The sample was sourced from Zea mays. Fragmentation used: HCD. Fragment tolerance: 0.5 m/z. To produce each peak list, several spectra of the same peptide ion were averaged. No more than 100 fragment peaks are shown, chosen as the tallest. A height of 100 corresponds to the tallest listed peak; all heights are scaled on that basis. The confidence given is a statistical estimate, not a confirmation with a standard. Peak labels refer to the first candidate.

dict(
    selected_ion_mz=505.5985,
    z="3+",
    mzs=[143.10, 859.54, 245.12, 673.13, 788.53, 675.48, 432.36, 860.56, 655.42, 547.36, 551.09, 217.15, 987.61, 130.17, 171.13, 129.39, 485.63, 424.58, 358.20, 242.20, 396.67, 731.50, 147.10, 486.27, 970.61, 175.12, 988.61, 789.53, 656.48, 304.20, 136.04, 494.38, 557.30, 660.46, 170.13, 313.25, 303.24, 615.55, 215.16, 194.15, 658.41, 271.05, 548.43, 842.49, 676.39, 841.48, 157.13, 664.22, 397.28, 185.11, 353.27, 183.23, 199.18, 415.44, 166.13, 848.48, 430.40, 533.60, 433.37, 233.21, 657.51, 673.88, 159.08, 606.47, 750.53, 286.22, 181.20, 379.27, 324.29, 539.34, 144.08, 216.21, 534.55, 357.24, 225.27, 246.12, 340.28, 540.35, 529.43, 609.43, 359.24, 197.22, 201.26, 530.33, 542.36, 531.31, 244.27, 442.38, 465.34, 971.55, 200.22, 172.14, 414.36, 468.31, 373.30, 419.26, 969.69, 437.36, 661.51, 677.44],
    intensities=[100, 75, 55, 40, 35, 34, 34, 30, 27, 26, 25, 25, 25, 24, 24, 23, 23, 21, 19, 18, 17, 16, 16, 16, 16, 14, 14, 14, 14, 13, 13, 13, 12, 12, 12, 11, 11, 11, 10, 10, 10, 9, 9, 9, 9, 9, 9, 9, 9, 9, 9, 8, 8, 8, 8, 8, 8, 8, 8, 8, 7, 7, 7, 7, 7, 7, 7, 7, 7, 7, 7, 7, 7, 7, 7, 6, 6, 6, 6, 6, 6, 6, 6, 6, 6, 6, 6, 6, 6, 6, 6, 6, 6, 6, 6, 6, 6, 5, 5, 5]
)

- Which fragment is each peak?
  y1 (147.10), y2 (303.24), y3 (432.36), y4 (547.36), y5 (675.48), y6 (788.53), y7 (859.54), y7^2+ (430.40), y8 (987.61), y8^2+ (494.38), y9^2+ (551.09), y10^2+ (615.55), y11^2+ (673.13), b2 (171.13), y1-NH3 (130.17), y3-H2O (414.36), y4-H2O (529.43), y5-NH3 (658.41), y7-NH3 (842.49), y8-NH3 (970.61), b4-H2O (397.28), a2 (143.10), y3 isotope (433.37), y4 isotope (548.43), y5 isotope (676.39), y6 isotope (789.53), y7 isotope (860.56), y8-NH3 isotope (971.55), y8 isotope (988.61)

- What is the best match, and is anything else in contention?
  AVDELQALQDERK
Confidence: confident
Could also be: none found

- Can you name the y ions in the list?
  y1, y2, y3, y4, y5, y6, y7, y8, y9, y10 and y11.

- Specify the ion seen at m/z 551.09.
  At m/z 551.09: y9^2+, corresponding to the last 9 residues (LQALQDERK), charge 2+.